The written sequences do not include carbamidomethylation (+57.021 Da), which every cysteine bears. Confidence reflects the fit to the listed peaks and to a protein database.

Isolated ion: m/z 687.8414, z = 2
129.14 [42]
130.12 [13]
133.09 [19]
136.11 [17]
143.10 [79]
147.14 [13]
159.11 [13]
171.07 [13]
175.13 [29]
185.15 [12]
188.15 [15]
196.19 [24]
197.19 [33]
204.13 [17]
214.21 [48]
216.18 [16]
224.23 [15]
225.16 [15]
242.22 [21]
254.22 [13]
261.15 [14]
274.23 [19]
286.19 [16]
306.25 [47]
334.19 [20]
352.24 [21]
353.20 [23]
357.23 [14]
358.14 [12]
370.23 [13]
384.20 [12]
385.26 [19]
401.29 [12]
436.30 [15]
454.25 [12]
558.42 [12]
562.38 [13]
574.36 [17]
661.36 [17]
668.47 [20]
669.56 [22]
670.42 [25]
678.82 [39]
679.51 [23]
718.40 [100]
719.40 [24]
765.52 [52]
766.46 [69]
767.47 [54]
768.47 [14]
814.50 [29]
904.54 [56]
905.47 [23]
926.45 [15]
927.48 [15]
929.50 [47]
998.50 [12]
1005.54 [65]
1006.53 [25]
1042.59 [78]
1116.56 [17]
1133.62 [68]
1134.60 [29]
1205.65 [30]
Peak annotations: 159.11 = imm(W), 175.13 = y(1), 214.21 = a(2), 224.23 = b(2)-H2O, 225.16 = b(2)-NH3, 242.22 = b(2), 274.23 = y(2), 352.24 = b(3)-H2O, 353.20 = b(3)-NH3, 370.23 = b(3), 385.26 = y(3)-H2O, 454.25 = b(4)-NH3, 574.36 = y(5), 661.36 = y(6), 678.82 = prec-H2O++, 718.40 = y(7), 719.40 = y(7) isotope, 904.54 = y(8), 905.47 = y(8) isotope, 1005.54 = y(9), 1006.53 = y(9) isotope, 1116.56 = y(10)-NH3, 1133.62 = y(10), 1134.60 = y(10) isotope
Best match: QIQTWGSGNEVR - confident
Error: -0.4 ppm
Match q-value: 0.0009
Precursor neutral mass: 1373.668 Da

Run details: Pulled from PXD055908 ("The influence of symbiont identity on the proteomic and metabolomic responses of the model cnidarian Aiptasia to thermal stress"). Species sampled: Exaiptasia diaphana. Recorded for this sample: material: host tissue fraction (symbionts removed). The proteins were cleaved with trypsin. Spectra were acquired by HCD fragmentation; the instrument was Orbitrap Fusion Lumos. Expect fragment mass errors of up to 0.5 m/z.